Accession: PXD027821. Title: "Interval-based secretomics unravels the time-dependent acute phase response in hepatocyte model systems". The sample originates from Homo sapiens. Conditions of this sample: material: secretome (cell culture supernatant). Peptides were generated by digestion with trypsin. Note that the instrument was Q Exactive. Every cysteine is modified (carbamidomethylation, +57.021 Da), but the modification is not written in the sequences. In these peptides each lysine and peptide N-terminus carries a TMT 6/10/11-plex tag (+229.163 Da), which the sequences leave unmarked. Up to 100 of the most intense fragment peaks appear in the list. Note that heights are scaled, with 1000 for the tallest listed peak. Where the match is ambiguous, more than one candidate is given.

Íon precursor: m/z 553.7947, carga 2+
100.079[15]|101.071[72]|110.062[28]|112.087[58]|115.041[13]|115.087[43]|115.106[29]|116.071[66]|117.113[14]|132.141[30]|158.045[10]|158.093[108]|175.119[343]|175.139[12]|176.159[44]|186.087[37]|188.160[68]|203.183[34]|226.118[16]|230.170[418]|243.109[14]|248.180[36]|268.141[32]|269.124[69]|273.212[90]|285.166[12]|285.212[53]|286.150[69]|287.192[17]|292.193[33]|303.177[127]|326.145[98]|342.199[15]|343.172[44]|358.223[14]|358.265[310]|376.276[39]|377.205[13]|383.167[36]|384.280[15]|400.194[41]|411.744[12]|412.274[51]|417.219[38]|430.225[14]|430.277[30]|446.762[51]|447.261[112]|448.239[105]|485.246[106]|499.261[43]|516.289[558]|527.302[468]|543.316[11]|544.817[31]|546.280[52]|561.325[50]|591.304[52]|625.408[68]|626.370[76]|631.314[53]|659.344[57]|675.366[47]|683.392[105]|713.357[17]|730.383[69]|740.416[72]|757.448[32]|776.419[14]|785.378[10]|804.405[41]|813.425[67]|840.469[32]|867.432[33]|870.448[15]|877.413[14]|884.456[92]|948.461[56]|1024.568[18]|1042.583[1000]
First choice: M(+15.99)VDVGGQR (firm, 99%)
Molecular formula: C42[13C]4H80N13[15N]O15S | Precursor mass error: -0.4 ppm
Ion assignments: y(1) 175.119, y(2) 303.177, y(4) 417.219, y(5) 516.289, y(6) 631.314, y(7) 730.383, b(1) 377.205, b(3) 591.304, b(6) 804.405, y(1)-NH3 158.093, y(2)-H2O 285.166, y(2)-NH3 286.150, y(3)-NH3 343.172, y(4)-NH3 400.194, y(5)-NH3 499.261, y(7)-NH3 713.357, b(2)-CH4SO 412.274, b(3)-CH4SO 527.302, b(4)-CH4SO 626.370, b(5)-CH4SO 683.392, b(6)-CH4SO 740.416, a(6) 776.419, int. GGQ 243.109, imm Q 101.071, imm R-NH3 112.087, tag ion 230.170